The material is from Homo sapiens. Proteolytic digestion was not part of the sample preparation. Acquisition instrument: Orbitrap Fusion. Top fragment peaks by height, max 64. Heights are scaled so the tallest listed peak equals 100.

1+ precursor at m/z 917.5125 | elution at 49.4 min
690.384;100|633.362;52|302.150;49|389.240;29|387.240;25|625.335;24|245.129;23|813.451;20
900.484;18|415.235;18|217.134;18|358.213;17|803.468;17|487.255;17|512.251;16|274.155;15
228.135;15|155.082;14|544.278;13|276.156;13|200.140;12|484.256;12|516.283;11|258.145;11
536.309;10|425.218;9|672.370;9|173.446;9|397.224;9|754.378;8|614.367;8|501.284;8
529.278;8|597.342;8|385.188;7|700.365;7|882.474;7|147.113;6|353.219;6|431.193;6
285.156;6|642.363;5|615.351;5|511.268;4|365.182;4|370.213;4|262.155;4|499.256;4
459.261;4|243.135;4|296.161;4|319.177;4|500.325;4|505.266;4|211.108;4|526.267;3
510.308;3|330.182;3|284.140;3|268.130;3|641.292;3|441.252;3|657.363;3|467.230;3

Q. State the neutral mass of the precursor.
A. It is 916.505 Da, since (m/z − 1.00728) × 1 gives that value.

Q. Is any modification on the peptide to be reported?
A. No, none to report.

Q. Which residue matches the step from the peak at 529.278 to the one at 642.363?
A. The residue mass of leucine or isoleucine (L/I) is 113.084, which matches the gap of 113.085.

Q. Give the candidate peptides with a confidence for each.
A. NIGPFLEK (99%)

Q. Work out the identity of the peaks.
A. 147.113 [y1], 155.082 [internal-GP], 200.140 [a2], 217.134 [internal-PF-CO], 228.135 [b2], 243.135 [internal-LE], 245.129 [internal-PF], 258.145 [y2-H2O], 276.156 [y2], 285.156 [b3], 302.150 [internal-GPF], 358.213 [internal-PFL], 365.182 [b4-NH3], 389.240 [y3], 415.235 [internal-IGPF], 487.255 [internal-PFLE], 501.284 [a5], 511.268 [b5-H2O], 512.251 [b5-NH3], 529.278 [b5], 536.309 [y4], 614.367 [a6], 615.351 [y5-H2O], 625.335 [b6-NH3], 633.362 [y5], 642.363 [b6], 672.370 [y6-H2O], 690.384 [y6], 754.378 [b7-NH3], 803.468 [y7], 900.484 [p-NH3]

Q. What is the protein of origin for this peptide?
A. Nuclear receptor coactivator 4 (NCOA4, Q13772), residues 174 to 181.

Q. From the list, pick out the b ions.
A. b2, b3, b5 and b6.

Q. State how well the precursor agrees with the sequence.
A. The calculated m/z comes out at 917.5091, for an error of +3.7 ppm.

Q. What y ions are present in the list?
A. y1, y2, y3, y4, y5, y6 and y7.